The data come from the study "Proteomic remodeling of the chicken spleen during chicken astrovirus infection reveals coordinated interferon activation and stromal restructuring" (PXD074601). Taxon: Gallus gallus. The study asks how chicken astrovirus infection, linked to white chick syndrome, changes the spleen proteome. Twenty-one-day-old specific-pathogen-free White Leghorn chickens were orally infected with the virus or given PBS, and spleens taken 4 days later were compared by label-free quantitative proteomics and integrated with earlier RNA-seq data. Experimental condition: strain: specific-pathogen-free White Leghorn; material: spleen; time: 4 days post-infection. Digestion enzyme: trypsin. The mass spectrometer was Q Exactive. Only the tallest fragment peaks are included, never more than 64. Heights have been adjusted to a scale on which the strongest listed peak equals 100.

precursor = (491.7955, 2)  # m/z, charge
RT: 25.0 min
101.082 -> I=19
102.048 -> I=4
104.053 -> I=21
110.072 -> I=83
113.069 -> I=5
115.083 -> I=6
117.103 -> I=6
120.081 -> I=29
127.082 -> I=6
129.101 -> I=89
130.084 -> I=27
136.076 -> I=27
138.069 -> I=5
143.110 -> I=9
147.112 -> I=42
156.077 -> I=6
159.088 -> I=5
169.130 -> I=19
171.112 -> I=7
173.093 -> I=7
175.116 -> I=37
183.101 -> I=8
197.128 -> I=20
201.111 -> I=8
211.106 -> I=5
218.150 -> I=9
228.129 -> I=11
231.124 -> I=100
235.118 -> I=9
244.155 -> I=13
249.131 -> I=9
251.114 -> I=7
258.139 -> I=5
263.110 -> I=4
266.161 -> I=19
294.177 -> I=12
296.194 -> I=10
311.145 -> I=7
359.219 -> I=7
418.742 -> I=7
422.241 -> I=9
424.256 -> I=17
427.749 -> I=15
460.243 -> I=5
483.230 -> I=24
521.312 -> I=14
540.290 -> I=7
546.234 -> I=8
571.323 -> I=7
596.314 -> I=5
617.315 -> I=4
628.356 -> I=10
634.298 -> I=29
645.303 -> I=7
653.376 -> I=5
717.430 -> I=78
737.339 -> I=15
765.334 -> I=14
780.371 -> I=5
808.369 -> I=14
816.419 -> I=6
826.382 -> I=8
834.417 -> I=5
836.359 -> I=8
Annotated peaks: 110.07 (imm(H)); 120.08 (imm(F)); 129.10 (y1-H2O); 130.08 (y1-NH3); 147.11 (y1); 249.13 (b2-NH3); 266.16 (b2); 294.18 (y2); 296.19 (int(PVV)); 359.22 (y6++); 418.74 (b7++); 422.24 (y3); 424.26 (int(PVVQ)); 427.75 (y7++); 521.31 (y4); 571.32 (int(PVVQF)); 717.43 (y6)
Best candidate: KHPVVQFK (99%)
Theoretical neutral mass: 981.5760 Da
Error: +0.5 ppm
Share of listed intensity explained: 45%
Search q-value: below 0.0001
Organism: Gallus gallus
Order not shown by the fragments: P3-V4